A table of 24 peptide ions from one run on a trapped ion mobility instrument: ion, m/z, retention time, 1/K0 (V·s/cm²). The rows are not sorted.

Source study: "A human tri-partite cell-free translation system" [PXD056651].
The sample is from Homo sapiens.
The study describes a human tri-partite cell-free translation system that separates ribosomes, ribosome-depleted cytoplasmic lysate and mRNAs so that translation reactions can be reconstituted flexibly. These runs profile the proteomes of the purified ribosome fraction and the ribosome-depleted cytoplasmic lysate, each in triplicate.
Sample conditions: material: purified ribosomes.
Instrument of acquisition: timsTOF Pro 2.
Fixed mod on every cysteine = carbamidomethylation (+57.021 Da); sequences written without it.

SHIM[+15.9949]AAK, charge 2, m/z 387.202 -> 1/K0 0.734, RT 6.2 min
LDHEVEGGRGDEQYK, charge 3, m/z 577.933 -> 1/K0 0.871, RT 14.0 min
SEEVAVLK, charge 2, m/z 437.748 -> 1/K0 0.792, RT 33.9 min
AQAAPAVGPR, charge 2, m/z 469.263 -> 1/K0 0.787, RT 19.8 min
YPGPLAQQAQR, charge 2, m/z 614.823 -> 1/K0 0.938, RT 34.6 min
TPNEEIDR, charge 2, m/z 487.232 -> 1/K0 0.801, RT 15.4 min
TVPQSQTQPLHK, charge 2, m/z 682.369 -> 1/K0 0.957, RT 16.4 min
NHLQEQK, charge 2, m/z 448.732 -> 1/K0 0.763, RT 4.2 min
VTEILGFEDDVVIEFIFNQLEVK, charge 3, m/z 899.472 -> 1/K0 1.070, RT 106.4 min
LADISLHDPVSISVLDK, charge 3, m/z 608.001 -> 1/K0 0.798, RT 84.4 min
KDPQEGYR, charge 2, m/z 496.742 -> 1/K0 0.792, RT 9.0 min
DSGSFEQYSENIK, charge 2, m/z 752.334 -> 1/K0 0.996, RT 50.3 min
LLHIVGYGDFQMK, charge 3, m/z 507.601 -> 1/K0 0.829, RT 74.3 min
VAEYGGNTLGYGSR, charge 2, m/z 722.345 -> 1/K0 0.966, RT 40.0 min
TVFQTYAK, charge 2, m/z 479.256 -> 1/K0 0.831, RT 35.3 min
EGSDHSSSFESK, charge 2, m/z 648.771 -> 1/K0 0.913, RT 9.5 min
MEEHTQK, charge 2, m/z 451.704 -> 1/K0 0.770, RT 1.7 min
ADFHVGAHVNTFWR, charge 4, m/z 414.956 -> 1/K0 0.800, RT 60.2 min
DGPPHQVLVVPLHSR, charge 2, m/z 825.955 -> 1/K0 1.068, RT 54.1 min
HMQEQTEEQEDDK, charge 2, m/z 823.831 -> 1/K0 1.023, RT 9.0 min
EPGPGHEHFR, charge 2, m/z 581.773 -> 1/K0 0.874, RT 11.5 min
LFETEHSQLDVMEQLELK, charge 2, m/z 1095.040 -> 1/K0 1.242, RT 87.2 min
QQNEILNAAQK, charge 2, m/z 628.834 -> 1/K0 0.942, RT 30.6 min
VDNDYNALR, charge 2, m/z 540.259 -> 1/K0 0.847, RT 28.4 min